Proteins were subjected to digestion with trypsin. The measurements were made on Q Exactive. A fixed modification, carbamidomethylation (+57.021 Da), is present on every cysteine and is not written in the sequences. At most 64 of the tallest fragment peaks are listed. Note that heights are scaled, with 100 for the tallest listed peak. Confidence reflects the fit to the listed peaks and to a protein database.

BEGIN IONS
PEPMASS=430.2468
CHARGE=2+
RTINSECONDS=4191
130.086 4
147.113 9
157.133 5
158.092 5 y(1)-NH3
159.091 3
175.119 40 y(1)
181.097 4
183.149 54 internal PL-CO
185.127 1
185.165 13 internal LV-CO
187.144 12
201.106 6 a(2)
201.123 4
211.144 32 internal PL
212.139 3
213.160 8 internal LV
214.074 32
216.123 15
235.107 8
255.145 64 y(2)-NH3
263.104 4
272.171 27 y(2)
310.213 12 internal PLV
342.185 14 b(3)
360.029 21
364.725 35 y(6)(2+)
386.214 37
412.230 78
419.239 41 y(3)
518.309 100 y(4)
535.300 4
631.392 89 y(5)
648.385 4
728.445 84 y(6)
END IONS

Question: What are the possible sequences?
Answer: MPLVFPR
Match confidence: almost certain, 99%

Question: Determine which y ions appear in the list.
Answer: y1, y2, y3, y4, y5 and y6.

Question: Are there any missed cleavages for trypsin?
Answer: Zero.

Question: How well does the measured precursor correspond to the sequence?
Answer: With a calculated m/z of 430.2466, the error comes to +0.5 ppm.